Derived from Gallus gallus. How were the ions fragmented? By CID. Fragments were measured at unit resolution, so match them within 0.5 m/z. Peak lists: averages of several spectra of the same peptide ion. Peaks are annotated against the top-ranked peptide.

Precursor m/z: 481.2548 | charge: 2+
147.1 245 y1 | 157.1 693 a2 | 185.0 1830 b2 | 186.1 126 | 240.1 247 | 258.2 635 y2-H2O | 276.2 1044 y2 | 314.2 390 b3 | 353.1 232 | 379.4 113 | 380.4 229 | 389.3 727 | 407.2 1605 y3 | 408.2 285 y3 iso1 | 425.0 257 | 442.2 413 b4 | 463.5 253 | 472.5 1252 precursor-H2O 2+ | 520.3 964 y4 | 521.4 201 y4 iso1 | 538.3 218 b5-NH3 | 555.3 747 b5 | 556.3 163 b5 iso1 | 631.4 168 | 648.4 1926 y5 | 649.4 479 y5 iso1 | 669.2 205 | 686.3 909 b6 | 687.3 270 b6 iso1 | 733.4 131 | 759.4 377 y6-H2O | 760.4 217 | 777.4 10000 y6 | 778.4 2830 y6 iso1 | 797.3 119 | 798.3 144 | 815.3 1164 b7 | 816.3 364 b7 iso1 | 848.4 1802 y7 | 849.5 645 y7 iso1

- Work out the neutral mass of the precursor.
  (m/z − 1.00728) × 2 = 960.495 Da.

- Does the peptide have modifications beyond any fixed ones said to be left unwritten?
  No, nothing to report.

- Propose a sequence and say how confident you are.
  - LAEQLMEK (prob. 99%)

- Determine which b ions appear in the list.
  b2, b3, b4, b5, b6 and b7.

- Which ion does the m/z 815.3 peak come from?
  The annotation at m/z 815.3 is b7, which stands for the first 7 residues (LAEQLME), charge 1+.